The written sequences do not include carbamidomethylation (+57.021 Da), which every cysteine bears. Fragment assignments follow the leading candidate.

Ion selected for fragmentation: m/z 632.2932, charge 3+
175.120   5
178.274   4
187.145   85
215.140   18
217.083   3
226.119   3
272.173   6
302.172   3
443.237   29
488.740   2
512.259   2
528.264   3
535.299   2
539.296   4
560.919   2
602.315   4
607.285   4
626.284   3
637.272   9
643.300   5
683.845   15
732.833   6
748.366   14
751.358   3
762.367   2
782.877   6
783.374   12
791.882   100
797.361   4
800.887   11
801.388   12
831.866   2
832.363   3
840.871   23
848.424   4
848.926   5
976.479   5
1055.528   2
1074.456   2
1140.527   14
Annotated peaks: 175.120 y(1)+, 443.237 y(4)+, 1074.456 y(9)+, 732.833 y(12)++, 797.361 y(13)++, 840.871 y(14)++, 560.919 y(14)+++, 215.140 b(2)+, 302.172 b(3)+, 1055.528 b(9)+, 528.264 b(9)++, 512.259 y(5)-H3PO4+, 976.479 y(9)-H3PO4+, 488.740 y(9)-H3PO4++, 602.315 y(11)-H3PO4++, 683.845 y(12)-H3PO4++, 748.366 y(13)-H3PO4++, 791.882 y(14)-H3PO4++, 831.866 y(14)-H2O++, 832.363 y(14)-NH3++, 848.424 y(15)-H3PO4++, 187.145 a(2)+, 626.284 p-H2O+++, 217.083 internal SE, 848.926 y(15)-H3PO4++ 13C
Best candidate: TLSEYARPHVMS[Phospho]PGNR
Estimated probability: 99%
Modified residues: phosphorylation on S12
Calculated mass: 1893.8557 Da
Explained intensity: 78%
Backbone bonds with an ion: 7 of 15

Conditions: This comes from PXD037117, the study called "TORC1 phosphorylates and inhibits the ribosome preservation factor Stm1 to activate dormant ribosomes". Species listed for the study: Saccharomyces cerevisiae and Homo sapiens. Experimental condition: extract: phosphopeptides (Fe(III)-IMAC enrichment). Spectra from Orbitrap Fusion Lumos.